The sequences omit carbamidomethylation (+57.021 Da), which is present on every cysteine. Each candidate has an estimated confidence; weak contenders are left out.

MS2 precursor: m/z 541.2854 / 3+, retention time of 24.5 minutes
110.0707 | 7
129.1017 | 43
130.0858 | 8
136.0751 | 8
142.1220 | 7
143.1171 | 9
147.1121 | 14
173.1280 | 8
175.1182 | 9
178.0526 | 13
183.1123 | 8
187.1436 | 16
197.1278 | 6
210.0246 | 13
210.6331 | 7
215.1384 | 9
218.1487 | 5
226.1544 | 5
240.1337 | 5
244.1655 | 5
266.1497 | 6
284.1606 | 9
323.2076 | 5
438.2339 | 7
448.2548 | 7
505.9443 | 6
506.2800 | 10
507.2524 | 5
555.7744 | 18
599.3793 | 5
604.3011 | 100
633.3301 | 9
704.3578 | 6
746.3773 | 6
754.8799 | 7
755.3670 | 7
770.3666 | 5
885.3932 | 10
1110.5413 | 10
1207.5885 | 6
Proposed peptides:
1. LTSLPPKGSTSN[Deamidated]GYAK 90%
Calculated mass: 1620.8359 Da; Precursor mass error: -0.9 ppm; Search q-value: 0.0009
Fragment annotation:
604.3011 y12++
129.1017 y1-H2O
555.7744 y11++
187.1436 a2
147.1121 y1
885.3932 y9
1110.5413 y11
284.1606 b3-H2O
215.1384 b2
136.0751 Imm-Y
130.0858 y1-NH3
754.8799 y15++
438.2339 y4
704.3578 y14++
197.1278 b2-H2O
1207.5885 y12
323.2076 int PPK
507.2524 y10++
226.1544 int PK
218.1487 y2

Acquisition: Sample from Mus musculus. The sample: material: keratinocytes; genotype: Cre-inducible TurboID-MAP3K1 transgenic. The digest was prepared with trypsin. Acquired on Orbitrap Eclipse with HCD.